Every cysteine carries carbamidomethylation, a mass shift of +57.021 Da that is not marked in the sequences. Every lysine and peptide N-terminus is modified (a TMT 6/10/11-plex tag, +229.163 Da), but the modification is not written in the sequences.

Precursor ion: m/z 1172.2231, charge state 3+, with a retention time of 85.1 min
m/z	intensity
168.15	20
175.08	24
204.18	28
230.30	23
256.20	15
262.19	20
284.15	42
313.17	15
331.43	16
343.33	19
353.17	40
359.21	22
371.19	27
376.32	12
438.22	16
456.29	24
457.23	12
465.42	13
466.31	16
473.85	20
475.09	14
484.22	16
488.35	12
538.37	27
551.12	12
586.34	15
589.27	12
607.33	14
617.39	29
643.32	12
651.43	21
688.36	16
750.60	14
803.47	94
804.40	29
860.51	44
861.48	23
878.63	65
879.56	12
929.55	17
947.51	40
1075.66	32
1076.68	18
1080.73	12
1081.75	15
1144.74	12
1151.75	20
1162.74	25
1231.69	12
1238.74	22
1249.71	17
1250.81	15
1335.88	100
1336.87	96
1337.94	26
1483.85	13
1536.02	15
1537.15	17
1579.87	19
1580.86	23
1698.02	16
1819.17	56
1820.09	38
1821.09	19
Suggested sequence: EEEADGSQSSSSSSVPGESLPSASDQVLYLSR
Match confidence: firm
Alternative assignments: none
Chemical formula: C142[13C]4H233N38[15N]O61
Calculated monoisotopic mass: 3513.6434 Da
Mass error: +1.2 ppm
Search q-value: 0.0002
Protein match: Calmin (CLMN, Q96JQ2)
Location: 771-802
Peaks accounted for:
y12 1335.88
y12 isotope 1336.87
b5 803.47
y7 878.63
y17 1819.17
b6 860.51
b7 947.51
y17 isotope 1820.09
b8 1075.66
b3 617.39
b5 isotope 804.40
y4 538.37
b9 1162.74
y1 175.08
b6 isotope 861.48
b14-NH3 1580.86
y11 1238.74
b1 359.21
y5 651.43
y2 262.19
y10 1151.75
b14-H2O 1579.87
b8 isotope 1076.68
b10 1249.71
b7-H2O 929.55
y14 isotope 1537.15
b4 688.36
a1 331.43
b10 isotope 1250.81
y14 1536.02
y6 750.60
b10-H2O 1231.69
b2 488.35
y9 1080.73
a3 589.27
b9-H2O 1144.74
y7 isotope 879.56

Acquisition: Source species: Homo sapiens. The protein sample was treated with trypsin for digestion. Fragmentation by HCD; spectra measured on Orbitrap Fusion. Fragments were measured at unit resolution, so match them within 0.5 m/z.